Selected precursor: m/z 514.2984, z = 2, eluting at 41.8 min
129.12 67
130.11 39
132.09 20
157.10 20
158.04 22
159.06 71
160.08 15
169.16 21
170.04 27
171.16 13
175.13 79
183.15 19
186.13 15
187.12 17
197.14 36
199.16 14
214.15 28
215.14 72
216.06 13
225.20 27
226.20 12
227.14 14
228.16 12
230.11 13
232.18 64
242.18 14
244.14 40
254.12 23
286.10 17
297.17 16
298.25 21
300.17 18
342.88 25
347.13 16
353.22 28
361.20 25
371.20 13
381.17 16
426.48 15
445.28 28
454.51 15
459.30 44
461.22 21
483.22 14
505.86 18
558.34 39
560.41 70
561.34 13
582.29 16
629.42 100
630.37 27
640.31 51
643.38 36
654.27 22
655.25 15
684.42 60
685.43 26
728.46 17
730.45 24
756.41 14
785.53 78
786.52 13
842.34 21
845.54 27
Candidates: {"ELGVALQAAR": "99%"}
PTMs: none
Elemental formula: C44H78N14O14
Monoisotopic mass: 1026.5822 Da
Matched intensity: 30%
Bond coverage: 6 of 9
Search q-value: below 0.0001
Source protein: Acyl-CoA dehydrogenase (MSMEI_3175, I7FLM8)
Precursor neutral mass: 1026.582 Da
Order taken from the database: E1-L2, Q7-A9
Fragment assignments:
629.42 → y6
175.13 → y1
785.53 → y8
215.14 → a2
558.34 → y5
445.28 → y4
225.20 → b2-H2O
630.37 → y6 isotope
157.10 → y1-H2O
300.17 → b3
728.46 → y7
381.17 → b4-H2O
371.20 → a4
786.52 → y8 isotope

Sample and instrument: Sample from Mycolicibacterium smegmatis. Conditions of this sample: material: whole cells; medium: Middlebrook 7H9; time: mid-exponential phase (OD600 0.8); genotype: wild type. The digesting enzyme was trypsin. The mass spectrometer used for acquisition was Orbitrap Fusion. Expect fragment mass errors of up to 0.5 m/z.